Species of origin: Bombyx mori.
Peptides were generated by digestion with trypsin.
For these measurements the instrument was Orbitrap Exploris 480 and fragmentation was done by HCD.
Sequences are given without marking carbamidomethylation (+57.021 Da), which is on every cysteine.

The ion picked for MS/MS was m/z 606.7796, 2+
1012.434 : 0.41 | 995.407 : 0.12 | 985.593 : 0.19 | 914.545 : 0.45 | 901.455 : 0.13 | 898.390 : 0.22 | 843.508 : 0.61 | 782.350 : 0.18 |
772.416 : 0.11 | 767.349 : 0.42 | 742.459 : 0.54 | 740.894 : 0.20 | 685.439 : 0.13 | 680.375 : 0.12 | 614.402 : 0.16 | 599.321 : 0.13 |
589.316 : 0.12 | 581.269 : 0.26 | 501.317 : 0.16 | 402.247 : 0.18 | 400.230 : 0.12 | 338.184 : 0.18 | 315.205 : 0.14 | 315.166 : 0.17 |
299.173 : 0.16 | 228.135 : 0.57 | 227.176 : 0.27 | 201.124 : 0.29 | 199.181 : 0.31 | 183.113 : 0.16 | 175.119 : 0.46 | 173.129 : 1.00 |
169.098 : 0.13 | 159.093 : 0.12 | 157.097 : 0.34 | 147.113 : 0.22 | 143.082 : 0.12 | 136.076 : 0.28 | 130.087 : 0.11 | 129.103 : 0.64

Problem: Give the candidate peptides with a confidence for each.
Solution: SLNMWNEYR
Chance of being right: 99%

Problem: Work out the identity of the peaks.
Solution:
* 173.129 = a2
* 175.119 = y1
* 767.349 = y5
* 1012.434 = y7
* 201.124 = b2
* 136.076 = imm Y
* 581.269 = y4
* 898.390 = y6
* 338.184 = y2
* 315.166 = b3
* 183.113 = b2-H2O
* 159.093 = imm W
* 995.407 = y7-NH3

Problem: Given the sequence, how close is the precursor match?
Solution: Using the theoretical m/z of 606.7769, one obtains an error of +4.4 ppm.